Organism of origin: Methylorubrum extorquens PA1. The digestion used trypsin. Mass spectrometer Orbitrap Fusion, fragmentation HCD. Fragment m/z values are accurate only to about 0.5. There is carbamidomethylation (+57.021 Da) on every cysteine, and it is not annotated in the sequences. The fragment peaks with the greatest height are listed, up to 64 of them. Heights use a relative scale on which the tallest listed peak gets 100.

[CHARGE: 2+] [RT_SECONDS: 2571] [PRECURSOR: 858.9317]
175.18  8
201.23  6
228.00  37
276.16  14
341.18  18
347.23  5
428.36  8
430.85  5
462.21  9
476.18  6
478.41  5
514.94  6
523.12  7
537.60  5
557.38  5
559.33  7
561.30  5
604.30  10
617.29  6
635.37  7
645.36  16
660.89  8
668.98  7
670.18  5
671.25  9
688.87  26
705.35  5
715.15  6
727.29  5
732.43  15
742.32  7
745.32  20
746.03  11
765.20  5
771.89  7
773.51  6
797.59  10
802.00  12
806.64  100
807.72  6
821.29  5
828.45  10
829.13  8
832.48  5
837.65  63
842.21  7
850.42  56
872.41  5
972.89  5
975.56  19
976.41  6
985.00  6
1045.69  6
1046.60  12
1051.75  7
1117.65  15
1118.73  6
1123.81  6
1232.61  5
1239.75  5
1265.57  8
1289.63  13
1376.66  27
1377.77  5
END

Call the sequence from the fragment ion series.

The neutral mass is 1715.849 Da for the 2+ precursor at m/z 858.9317.

y ions, from the C-terminus, starting at water plus a proton (19.018):
y1 175.18: +156.16 = R
y2 276.16: +100.98 = T
y4 476.18: +200.02 = a gap that may be A + E, or L/I + S, or T + V (this step gives no order)
y5 604.30: +128.12 = K/Q
y6 732.43: +128.13 = K/Q
y8 975.56: +243.13 = a gap that may be D + K/Q, or E + N, or G + W, or R + S (this step gives no order)
y9 1046.60: +71.04 = A
y10 1117.65: +71.05 = A
y11 1232.61: +114.96 = D
y12 1289.63: +57.02 = G
y13 1376.66: +87.03 = S
Final y -> MH+: 340.20 = unidentified residues

b series read N-terminus first; origin at a proton (1.007):
b2 228.00: +226.99 = a gap that may be A + R, or K/Q + V, or L/I + N (this step gives no order)
b3 341.18: +113.18 = L/I
b4 428.36: +87.18 = S
b? 671.25: +242.89 = a gap that may be D + K/Q, or E + N, or G + W, or R + S (this step gives no order)
b? 742.32: +71.07 = A

Result: <226.99>LSGDAA<243.13>(K/Q)(K/Q)<200.02>TR, incomplete where a mass is shown. Read L as L or I.

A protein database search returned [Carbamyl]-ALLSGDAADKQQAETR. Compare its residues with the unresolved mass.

226.99: [Carbamyl]-AL, 227.127 by calculation
243.13: DK, 243.122 by calculation
200.02: AE, 200.080 by calculation
Its calculated mass is 1715.844 Da, and the precursor gives 1715.849.

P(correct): 85%
Matched peaks:
y1+	175.18
y2+	276.16
y4+	476.18
y5+	604.30
y6+	732.43
y8+	975.56
y9+	1046.60
y10+	1117.65
y10++	559.33
y11+	1232.61
y12+	1289.63
y12++	645.36
y13+	1376.66
y13++	688.87
y14++	745.32
y15++	802.00
b2+	228.00
b3+	341.18
b4+	428.36
b7+	671.25
b8+	742.32
precursor-H2O++	850.42
y8+ iso1	976.41
y10+ iso1	1118.73
y13+ iso1	1377.77